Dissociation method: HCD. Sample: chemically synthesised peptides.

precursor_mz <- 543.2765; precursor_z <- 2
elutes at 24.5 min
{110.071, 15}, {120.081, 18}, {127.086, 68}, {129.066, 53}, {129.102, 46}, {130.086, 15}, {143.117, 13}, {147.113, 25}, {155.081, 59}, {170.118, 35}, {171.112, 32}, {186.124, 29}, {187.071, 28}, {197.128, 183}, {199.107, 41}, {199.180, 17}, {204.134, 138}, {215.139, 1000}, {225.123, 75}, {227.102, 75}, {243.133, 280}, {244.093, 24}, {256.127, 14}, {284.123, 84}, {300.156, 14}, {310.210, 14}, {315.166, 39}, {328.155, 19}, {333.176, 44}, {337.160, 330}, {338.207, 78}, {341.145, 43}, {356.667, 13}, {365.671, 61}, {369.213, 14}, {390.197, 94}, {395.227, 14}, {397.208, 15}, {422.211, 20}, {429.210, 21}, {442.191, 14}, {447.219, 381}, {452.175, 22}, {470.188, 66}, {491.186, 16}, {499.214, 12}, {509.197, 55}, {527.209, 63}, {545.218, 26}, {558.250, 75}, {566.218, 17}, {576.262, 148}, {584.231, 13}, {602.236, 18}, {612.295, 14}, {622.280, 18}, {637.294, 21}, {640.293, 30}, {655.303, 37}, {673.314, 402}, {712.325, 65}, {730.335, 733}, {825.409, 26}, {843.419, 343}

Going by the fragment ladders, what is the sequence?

Neutral precursor mass: 1084.538 Da, from m/z 543.2765 at charge 2+.

Take water plus a proton (19.018) as the start and read the y series from the C-terminus:
y1 147.113: +128.095 = K
y2 204.134: +57.021 = G
y3 333.176: +129.042 = E
y4 390.197: +57.021 = G
y5 447.219: +57.022 = G
y6 576.262: +129.043 = E
y7 673.314: +97.052 = P
y8 730.335: +57.021 = G
y9 843.419: +113.084 = L/I
Step from the final y ion to the whole peptide (MH+): 242.13 = a gap, perhaps E + L/I, or K + N

That gives (242.13 Da)LGPEGGEGK; these steps do not settle the rest. Each L may be isoleucine.

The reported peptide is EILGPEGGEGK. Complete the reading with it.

242.13 Da is EI, whose residues add up to 242.127.
Peptide mass: 1084.540 Da (calculated).

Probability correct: 99%
Peak annotations: internal GP-CO = 127.09, y1-H2O+ = 129.10, y1-NH3+ = 130.09, internal LG-CO = 143.12, y1+ = 147.11, internal GP = 155.08, internal LG = 171.11, y2-H2O+ = 186.12, internal EG = 187.07, internal PE-CO = 199.11, y2+ = 204.13, a2+ = 215.14, b2-H2O+ = 225.12, internal PE = 227.10, b2+ = 243.13, internal EGG = 244.09, internal GPE = 284.12, y3-H2O+ = 315.17, y7-H2O++ = 328.16, y3+ = 333.18, y7++ = 337.16, b3-H2O+ = 338.21, internal GPEG = 341.15, y8-H2O++ = 356.67, y8++ = 365.67, y4+ = 390.20, b4-H2O+ = 395.23, internal LGPE = 397.21, y9++ = 422.21, y5-H2O+ = 429.21, y5+ = 447.22, internal PEGGE = 470.19, internal PEGGEG = 527.21, y6-H2O+ = 558.25, y6+ = 576.26, y7-H2O+ = 655.30, y7+ = 673.31, y8-H2O+ = 712.33, y8+ = 730.34, y9-H2O+ = 825.41, y9+ = 843.42